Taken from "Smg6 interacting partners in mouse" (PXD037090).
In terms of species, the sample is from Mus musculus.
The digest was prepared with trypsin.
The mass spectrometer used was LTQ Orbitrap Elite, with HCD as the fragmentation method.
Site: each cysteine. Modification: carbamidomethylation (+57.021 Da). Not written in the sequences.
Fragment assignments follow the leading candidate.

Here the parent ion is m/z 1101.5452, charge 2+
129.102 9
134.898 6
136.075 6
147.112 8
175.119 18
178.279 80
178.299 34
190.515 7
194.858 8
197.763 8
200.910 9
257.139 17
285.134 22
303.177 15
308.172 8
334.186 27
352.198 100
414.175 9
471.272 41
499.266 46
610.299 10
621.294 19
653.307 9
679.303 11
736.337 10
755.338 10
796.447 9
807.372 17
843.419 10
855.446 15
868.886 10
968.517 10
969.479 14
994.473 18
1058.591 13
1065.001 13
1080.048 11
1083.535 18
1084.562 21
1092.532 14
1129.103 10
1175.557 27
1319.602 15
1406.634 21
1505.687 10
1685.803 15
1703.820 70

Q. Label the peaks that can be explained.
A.
147.112,y1
621.294,y5
736.337,y6
807.372,y7
1175.557,y11
1319.602,y13
1406.634,y14
1703.820,y17
994.473,y19^2
352.198,b3
499.266,b4
796.447,b7
129.102,y1-H2O
1685.803,y17-H2O
843.419,y17-H2O^2
334.186,b3-H2O
471.272,a4
1092.532,precursor-H2O^2
257.139,int. HF-CO
285.134,int. HF

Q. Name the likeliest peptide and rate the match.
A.
1. LTHFPTVSGSPASLADSMQQK | 0.99

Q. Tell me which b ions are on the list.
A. b3, b4 and b7.

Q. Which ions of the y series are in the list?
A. y1, y5, y6, y7, y11, y13, y14, y17 and y19.